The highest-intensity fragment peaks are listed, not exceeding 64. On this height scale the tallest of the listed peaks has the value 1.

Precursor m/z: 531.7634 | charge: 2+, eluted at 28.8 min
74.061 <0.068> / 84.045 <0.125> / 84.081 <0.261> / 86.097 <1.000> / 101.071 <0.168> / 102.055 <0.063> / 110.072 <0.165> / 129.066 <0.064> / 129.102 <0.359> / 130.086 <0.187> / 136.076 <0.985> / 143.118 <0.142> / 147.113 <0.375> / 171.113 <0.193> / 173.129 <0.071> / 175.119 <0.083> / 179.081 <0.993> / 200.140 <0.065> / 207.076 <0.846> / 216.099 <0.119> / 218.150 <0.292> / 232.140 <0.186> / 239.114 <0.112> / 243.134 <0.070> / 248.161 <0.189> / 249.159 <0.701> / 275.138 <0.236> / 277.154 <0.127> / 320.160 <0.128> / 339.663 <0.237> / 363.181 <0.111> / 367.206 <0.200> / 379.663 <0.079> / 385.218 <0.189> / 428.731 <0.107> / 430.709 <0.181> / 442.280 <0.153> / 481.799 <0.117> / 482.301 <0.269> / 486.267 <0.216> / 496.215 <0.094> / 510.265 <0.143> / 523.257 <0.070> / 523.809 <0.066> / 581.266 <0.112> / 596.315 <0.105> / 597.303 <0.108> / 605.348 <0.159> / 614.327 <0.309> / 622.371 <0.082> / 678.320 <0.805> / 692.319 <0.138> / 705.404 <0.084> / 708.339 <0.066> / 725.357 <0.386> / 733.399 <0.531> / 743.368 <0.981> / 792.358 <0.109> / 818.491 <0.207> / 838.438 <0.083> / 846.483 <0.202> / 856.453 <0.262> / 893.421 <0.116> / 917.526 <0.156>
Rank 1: (+43.01)-YIEQTHTK - 99%
Chemical formula: C46H71N13O16
Theoretical neutral mass: 1061.5142 Da
Explained intensity: 60%
Cleavages seen: 7 of 7
Observed mass: 1061.512 Da
Order taken from the database: none
Identified fragments:
m/z 147.113: y1
m/z 248.161: y2
m/z 385.218: y3
m/z 486.267: y4
m/z 614.327: y5
m/z 743.368: y6
m/z 856.453: y7
m/z 428.731: y7++
m/z 207.076: b1
m/z 320.160: b2
m/z 129.102: y1-H2O
m/z 130.086: y1-NH3
m/z 367.206: y3-H2O
m/z 596.315: y5-H2O
m/z 597.303: y5-NH3
m/z 725.357: y6-H2O
m/z 363.181: y6-H2O++
m/z 838.438: y7-H2O
m/z 179.081: a1
m/z 523.257: parent-NH3++
m/z 239.114: internal TH
m/z 243.134: internal IE
m/z 496.215: internal EQTH
m/z 74.061: imm. T
m/z 84.045: imm. E-H2O
m/z 84.081: imm. K-NH3
m/z 86.097: imm. L/I
m/z 101.071: imm. Q
m/z 102.055: imm. E
m/z 110.072: imm. H
m/z 136.076: imm. Y

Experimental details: Taxonomy: Homo sapiens. The sample: strain: U2OS; treatment: hydroxyurea; time: 24 h; extract: His10-SUMO-2 conjugate purification (denaturing). The digest was prepared with trypsin. The experiment used HCD for fragmentation.